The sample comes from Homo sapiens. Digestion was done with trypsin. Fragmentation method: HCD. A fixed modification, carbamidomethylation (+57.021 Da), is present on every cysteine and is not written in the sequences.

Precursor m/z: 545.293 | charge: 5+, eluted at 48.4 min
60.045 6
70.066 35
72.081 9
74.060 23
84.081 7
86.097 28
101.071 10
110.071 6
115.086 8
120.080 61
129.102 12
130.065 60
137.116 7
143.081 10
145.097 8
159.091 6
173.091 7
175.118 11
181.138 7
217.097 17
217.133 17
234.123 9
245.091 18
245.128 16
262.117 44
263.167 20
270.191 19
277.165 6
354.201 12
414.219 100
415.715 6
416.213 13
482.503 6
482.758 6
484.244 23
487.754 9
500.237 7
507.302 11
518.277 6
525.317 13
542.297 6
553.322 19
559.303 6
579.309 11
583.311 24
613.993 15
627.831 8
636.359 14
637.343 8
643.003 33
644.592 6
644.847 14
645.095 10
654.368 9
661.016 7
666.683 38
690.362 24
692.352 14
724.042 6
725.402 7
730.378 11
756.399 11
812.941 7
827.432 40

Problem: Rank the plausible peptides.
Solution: {"RIPWTAASSQLKEHFAQFGHVRR": "99%"}

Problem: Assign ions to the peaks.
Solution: imm S at 60.045 | imm P at 70.066 | imm V at 72.081 | imm T at 74.060 | imm K-NH3 at 84.081 | imm L/I at 86.097 | imm Q at 101.071 | imm H at 110.071 | internal AA-CO at 115.086 | imm F at 120.080 | internal AA at 143.081 | internal TA-CO at 145.097 | imm W at 159.091 | internal TA at 173.091 | y1 at 175.118 | b2 at 270.191 | b4++ at 277.165 | b6-H2O++ at 354.201 | internal SSQL at 416.213 | y13+++ at 542.297 | b4 at 553.322 | y9++ at 559.303 | y15+++ at 613.993 | y10++ at 627.831 | b5-H2O at 636.359 | b5-NH3 at 637.343 | y16+++ at 643.003 | b5 at 654.368 | y17+++ at 666.683 | y18+++ at 690.362 | y11++ at 692.352 | y19+++ at 724.042 | b6 at 725.402 | y12++ at 756.399 | y13++ at 812.941

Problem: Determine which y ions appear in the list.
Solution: y1, y9, y10, y11, y12, y13, y15, y16, y17, y18 and y19.

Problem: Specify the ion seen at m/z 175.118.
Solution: m/z 175.118 corresponds to y1, i.e. the last residue (R), charge 1+.

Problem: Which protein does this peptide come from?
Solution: SRA stem-loop-interacting RNA-binding protein, mitochondrial (SLIRP, Q9GZT3), residues 25 to 47.

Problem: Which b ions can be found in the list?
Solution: b2, b4, b5 and b6.